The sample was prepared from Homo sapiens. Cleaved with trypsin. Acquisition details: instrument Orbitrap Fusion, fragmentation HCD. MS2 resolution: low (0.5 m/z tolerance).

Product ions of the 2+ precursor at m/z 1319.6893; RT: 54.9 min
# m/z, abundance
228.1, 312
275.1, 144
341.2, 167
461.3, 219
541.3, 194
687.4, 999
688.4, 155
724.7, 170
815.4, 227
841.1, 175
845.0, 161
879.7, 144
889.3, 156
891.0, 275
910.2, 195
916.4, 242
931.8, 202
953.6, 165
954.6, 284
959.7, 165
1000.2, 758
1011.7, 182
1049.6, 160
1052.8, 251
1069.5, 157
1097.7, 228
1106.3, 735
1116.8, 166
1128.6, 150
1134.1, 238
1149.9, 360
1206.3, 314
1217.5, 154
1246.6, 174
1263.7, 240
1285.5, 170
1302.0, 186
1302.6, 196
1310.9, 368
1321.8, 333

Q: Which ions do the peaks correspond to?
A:
687.4 → y6
1000.2 → y20 2+
1106.3 → y22 2+
1310.9 → precursor-H2O 2+
1149.9 → y23 2+
1206.3 → y24 2+
228.1 → b2
954.6 → b10
916.4 → y9
815.4 → y8
461.3 → y4
1302.6 → y13
1246.6 → b25 2+
341.2 → b3
688.4 → y6 M+1
275.1 → y2

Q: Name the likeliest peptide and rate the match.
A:
- VQISPDSGGLPERSVSLTGAPESVQK: 0.99

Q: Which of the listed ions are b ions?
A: b2, b3, b10 and b25.

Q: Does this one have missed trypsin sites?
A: 1, located after R13.